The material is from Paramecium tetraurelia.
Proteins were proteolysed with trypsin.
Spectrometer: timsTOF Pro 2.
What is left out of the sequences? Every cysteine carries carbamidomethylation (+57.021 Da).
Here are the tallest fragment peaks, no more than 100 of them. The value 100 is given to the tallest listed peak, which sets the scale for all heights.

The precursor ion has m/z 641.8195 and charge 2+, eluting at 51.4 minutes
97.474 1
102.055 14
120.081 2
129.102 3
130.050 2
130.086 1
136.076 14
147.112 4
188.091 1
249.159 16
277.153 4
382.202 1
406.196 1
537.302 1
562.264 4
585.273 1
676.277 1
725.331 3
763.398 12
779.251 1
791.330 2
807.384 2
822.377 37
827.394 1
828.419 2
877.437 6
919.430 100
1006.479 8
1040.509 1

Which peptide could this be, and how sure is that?
1) YLENPENYLK - 0.99

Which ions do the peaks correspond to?
a2 (249.159) | immonium Y (136.076) | immonium E (102.055) | y6 (763.398) | y8 (1006.479) | y7 (877.437) | b2 (277.153) | y1 (147.112) | y1-H2O (129.102) | y6^2+ (382.202) | y4 (537.302) | y1-NH3 (130.086) | b3 (406.196)

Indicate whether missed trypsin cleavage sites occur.
No.

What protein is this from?
Ubiquitin-activating enzyme E1 C-terminal domain-containing protein (GSPATT00020714001, A0DVJ4), residues 128 to 137.